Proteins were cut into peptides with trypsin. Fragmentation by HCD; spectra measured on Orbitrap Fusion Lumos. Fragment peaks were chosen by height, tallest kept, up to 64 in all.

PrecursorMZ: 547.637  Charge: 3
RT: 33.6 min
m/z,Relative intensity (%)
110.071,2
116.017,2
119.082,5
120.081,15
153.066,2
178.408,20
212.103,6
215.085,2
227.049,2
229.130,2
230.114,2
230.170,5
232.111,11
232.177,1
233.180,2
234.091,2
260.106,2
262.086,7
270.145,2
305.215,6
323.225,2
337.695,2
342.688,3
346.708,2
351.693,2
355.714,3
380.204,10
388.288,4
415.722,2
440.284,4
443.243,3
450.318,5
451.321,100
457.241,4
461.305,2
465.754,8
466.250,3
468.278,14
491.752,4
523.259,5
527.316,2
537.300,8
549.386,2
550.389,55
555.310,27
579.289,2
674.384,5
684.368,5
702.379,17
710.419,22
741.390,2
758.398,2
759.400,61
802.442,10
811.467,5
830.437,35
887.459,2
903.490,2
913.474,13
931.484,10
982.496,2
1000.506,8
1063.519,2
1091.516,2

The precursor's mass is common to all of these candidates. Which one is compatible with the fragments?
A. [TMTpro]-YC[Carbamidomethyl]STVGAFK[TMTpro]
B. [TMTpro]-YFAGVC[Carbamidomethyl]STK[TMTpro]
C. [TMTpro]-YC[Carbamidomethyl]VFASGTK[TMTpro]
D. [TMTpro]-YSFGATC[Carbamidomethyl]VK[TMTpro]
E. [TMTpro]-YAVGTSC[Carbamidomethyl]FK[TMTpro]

Candidate D, [TMTpro]-YSFGATC[Carbamidomethyl]VK[TMTpro].

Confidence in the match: 0.99
Annotation: y1 +K[TMTpro] = 451.321 | y2 +V = 550.389 | y3 +C[Carbamidomethyl] = 710.419 | y3^2 = 355.714 | y4 +T = 811.467 | b1 +[TMTpro]-Y = 468.278 | b2 +S = 555.310 | b3 +F = 702.379 | b4 +G = 759.400 | b5 +A = 830.437 | b6 +T = 931.484 | b7 +C[Carbamidomethyl] = 1091.516 | b2-H2O = 537.300 | b3-H2O = 684.368 | b4-H2O = 741.390 | b6-H2O = 913.474 | a1 = 440.284 | a2 = 527.316 | a3 = 674.384 | a5 = 802.442 | a6 = 903.490 | a7 = 1063.519 | internal GAT-H2O = 212.103 | internal GAT = 230.114 | internal C[Carbamidomethyl]V-CO = 232.111 | internal TC[Carbamidomethyl]-CO = 234.091 | internal C[Carbamidomethyl]V = 260.106 | internal TC[Carbamidomethyl] = 262.086 | Imm-F = 120.081 | intact tag = 305.215